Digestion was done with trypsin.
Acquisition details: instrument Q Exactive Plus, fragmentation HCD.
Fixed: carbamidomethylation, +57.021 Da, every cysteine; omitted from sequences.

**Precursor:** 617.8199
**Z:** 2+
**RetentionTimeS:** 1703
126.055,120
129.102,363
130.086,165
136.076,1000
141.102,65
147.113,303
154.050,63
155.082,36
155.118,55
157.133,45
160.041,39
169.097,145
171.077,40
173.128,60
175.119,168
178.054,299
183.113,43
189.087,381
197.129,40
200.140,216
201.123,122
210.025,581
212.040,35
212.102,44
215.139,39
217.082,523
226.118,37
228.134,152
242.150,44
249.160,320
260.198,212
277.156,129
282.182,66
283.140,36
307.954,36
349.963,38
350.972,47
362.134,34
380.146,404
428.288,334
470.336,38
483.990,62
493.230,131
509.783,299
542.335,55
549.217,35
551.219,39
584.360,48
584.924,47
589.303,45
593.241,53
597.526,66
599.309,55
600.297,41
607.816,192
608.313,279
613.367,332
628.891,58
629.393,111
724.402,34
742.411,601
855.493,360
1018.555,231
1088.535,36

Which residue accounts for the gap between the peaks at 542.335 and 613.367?
That is a gap of 71.032, so it matches alanine (A) (residue mass 71.037).

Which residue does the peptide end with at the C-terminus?
The residue is lysine (K).

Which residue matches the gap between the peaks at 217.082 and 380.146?
The interval measures 163.064 and matches tyrosine (Y), residue mass 163.063.

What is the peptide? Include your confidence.
* SEYLEANPALK | confident

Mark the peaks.
m/z 147.113: y1 +K
m/z 260.198: y2 +L
m/z 428.288: y4 +PA
m/z 542.335: y5 +N
m/z 613.367: y6 +A
m/z 742.411: y7 +E
m/z 855.493: y8 +L
m/z 1018.555: y9 +Y
m/z 509.783: y9^2
m/z 217.082: b2 +SE
m/z 380.146: b3 +Y
m/z 493.230: b4 +L
m/z 1088.535: b10
m/z 129.102: y1-H2O
m/z 130.086: y1-NH3
m/z 724.402: y7-H2O
m/z 362.134: b3-H2O
m/z 189.087: a2
m/z 141.102: int(PA-CO)
m/z 169.097: int(PA)
m/z 212.102: int(NP)
m/z 249.160: int(YL-CO)
m/z 277.156: int(YL)
m/z 282.182: int(PAL)
m/z 283.140: int(ANP)
m/z 136.076: Y immonium

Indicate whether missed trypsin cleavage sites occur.
None present.

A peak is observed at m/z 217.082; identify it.
The ion b2 gives the peak at m/z 217.082; it corresponds to the first 2 residues (SE), charge 1+.